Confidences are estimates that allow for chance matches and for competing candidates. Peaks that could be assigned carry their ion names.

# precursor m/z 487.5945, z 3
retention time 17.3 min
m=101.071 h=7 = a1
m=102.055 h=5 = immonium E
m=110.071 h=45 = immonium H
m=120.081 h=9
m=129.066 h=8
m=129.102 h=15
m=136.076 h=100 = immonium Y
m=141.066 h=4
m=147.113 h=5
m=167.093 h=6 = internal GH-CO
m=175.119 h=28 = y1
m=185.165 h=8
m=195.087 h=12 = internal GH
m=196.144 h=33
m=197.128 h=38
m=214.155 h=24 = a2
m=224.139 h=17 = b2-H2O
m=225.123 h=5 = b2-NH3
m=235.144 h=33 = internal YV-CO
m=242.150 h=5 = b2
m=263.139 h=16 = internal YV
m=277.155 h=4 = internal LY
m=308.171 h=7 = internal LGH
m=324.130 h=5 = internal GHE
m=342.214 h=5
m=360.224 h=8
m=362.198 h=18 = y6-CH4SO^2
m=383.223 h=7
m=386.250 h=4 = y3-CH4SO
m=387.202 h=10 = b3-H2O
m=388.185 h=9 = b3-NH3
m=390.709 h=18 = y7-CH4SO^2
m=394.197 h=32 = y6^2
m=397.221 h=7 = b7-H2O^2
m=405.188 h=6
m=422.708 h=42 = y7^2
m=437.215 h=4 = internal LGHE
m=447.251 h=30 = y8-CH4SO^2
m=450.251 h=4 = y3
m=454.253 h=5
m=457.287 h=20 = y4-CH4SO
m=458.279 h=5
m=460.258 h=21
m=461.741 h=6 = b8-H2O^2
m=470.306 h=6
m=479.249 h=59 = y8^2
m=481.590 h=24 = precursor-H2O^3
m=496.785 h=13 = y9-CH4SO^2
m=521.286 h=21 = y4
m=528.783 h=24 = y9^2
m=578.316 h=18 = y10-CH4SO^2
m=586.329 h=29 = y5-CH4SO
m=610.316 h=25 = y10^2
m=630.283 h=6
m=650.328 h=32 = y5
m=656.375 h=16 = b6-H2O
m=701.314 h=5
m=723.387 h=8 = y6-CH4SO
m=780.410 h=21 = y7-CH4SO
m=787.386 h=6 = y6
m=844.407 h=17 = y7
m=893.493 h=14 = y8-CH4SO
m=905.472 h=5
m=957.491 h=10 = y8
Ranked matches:
1) QLYVLGHEAM(ox)KR	very strong
Modifications: oxidation on M10
Calculated monoisotopic mass: 1459.7606 Da
Precursor mass error: +0.8 ppm
Explained intensity: 81%
Backbone bonds with an ion: 9 of 11
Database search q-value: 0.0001
From protein: Ubiquitin-like modifier-activating enzyme 1 (UBA1, P22314)
Observed mass: 1459.762 Da

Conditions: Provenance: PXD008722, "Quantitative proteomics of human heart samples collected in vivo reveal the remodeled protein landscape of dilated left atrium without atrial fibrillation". Sampled organism(s): Homo sapiens. Sample conditions: material: right atrium biopsy; clinical group: mitral valve regurgitation; fraction: 8. The proteins were cleaved with trypsin. Spectra were acquired by HCD fragmentation; the instrument was Q Exactive.